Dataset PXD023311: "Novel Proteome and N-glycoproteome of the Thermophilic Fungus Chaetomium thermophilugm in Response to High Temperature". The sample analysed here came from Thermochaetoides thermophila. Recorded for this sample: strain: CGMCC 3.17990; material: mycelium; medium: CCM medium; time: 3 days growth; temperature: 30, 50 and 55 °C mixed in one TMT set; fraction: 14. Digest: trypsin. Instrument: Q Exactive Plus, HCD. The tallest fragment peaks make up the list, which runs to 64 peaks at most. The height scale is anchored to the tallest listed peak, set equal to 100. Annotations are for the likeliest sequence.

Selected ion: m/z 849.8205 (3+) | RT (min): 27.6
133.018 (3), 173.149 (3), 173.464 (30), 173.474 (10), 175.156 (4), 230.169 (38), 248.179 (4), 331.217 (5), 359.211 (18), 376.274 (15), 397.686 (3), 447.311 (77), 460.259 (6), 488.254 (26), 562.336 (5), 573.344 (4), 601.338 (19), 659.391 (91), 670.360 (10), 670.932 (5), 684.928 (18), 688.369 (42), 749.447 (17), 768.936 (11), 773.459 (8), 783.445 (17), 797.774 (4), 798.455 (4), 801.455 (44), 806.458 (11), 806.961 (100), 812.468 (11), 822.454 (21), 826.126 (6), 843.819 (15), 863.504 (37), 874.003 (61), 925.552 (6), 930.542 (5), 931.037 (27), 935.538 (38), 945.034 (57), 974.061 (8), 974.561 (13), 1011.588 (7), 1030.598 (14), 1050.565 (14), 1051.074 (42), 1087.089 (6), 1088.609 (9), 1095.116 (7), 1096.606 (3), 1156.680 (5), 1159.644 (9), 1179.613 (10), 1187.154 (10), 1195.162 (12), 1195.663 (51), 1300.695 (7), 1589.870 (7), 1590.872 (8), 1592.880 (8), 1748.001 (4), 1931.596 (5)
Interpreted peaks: 376.274 [y1], 447.311 [y2], 562.336 [y3], 659.391 [y4], 822.454 [y5], 935.538 [y6], 1050.565 [y7], 1179.613 [y8], 768.936 [y9++], 874.003 [y11++], 930.542 [y12++], 974.061 [y13++], 1030.598 [y14++], 1095.116 [y15++], 359.211 [b1], 488.254 [b2], 601.338 [b3], 688.369 [b4], 801.455 [b5], 1011.588 [b7], 684.928 [b8++], 749.447 [b9++], 806.961 [b10++], 863.504 [b11++], 945.034 [b12++], 1051.074 [b14++], 670.360 [b4-H2O], 783.445 [b5-H2O], 798.455 [b10-NH3++], 331.217 [a1], 460.259 [a2], 573.344 [a3], 773.459 [a5], 843.819 [p-H2O+++], 812.468 [internal PLK[TMT6plex]ED], 925.552 [internal PLK[TMT6plex]EDL], 230.169 [intact tag], 974.561 [y13++ iso1]
Peptide: [TMT6plex]-EELSIPLK[TMT6plex]EDLYPDAK[TMT6plex] - 0.99
Modifications: a TMT 6/10/11-plex tag on the N-terminus, a TMT 6/10/11-plex tag on K8 and a TMT 6/10/11-plex tag on K16
Elemental formula: C108[13C]12H194N21[15N]3O35
Theoretical neutral mass: 2546.4452 Da
Error: -2.2 ppm
Share of listed intensity explained: 79%
Backbone bonds with an ion: 14 of 15
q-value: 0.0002
Source protein: Cytochrome c oxidase subunit 6, mitochondrial (CTHT_0028390, G0S7J7)
Measured neutral mass: 2546.440 Da
Order not fixed by the main ion series: P6-L7